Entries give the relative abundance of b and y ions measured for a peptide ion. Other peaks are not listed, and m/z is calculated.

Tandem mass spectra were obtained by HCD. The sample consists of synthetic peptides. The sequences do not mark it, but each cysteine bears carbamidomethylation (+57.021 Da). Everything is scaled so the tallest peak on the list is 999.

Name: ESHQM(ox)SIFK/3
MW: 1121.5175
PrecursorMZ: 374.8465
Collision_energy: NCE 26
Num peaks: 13
147.11 425 y1
147.59 7 y2(2+)
204.14 20 y3(2+)
294.18 999 y2
407.27 200 y3
453.73 39 y7(2+)
482.20 19 b4
494.30 224 y4
497.24 82 y8(2+)
629.23 6 b5
641.33 17 y5
716.27 8 b6
769.39 23 y6

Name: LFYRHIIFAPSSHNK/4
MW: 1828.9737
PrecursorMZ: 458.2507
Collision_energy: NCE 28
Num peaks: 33
131.08 25 y2(2+)
147.11 159 y1
199.61 66 y3(2+)
243.13 84 y4(2+)
261.16 452 y2
261.16 452 b2
335.17 768 y6(2+)
359.20 389 b5(2+)
370.69 139 y7(2+)
398.21 243 y3
415.74 891 b6(2+)
444.22 134 y8(2+)
472.28 657 b7(2+)
485.25 345 y4
500.76 90 y9(2+)
523.95 102 y13(3+)
523.95 102 b13(3+)
545.81 665 b8(2+)
557.31 69 y10(2+)
572.28 543 y5
572.97 116 y14(3+)
580.32 131 b4
581.33 694 b9(2+)
629.86 21 b10(2+)
669.33 999 y6
673.37 18 b11(2+)
717.38 891 b5
740.37 301 y7
830.47 339 b6
887.44 257 y8
943.55 67 b7
1090.62 14 b8
1161.66 48 b9

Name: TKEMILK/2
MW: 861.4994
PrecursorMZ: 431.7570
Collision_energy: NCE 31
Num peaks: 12
147.11 753 y1
230.15 276 b2
260.20 746 y2
359.19 147 b3
373.28 191 y3
381.23 301 y6(2+)
490.23 145 b4
504.32 222 y4
603.32 213 b5
633.36 999 y5
716.40 72 b6
761.46 109 y6

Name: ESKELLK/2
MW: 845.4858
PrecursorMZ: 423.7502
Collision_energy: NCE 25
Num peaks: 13
147.11 999 y1
217.08 60 b2
260.20 265 y2
315.71 78 y5(2+)
345.18 20 b3
359.23 504 y6(2+)
373.28 234 y3
474.22 27 b4
502.32 299 y4
587.30 101 b5
630.42 195 y5
700.39 192 b6
717.45 119 y6

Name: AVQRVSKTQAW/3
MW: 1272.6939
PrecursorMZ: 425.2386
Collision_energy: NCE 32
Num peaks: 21
171.11 345 b2
205.10 722 y1
228.14 56 b4(2+)
276.13 316 y2
299.17 38 b3
385.24 53 b7(2+)
404.19 23 y3
435.76 63 b8(2+)
455.27 212 b4
499.79 121 b9(2+)
552.30 999 y9(2+)
554.34 102 b5
601.84 283 y10(2+)
633.34 55 y5
641.37 201 b6
720.37 56 y6
769.47 128 b7
819.44 28 y7
870.52 33 b8
975.54 22 y8
998.57 19 b9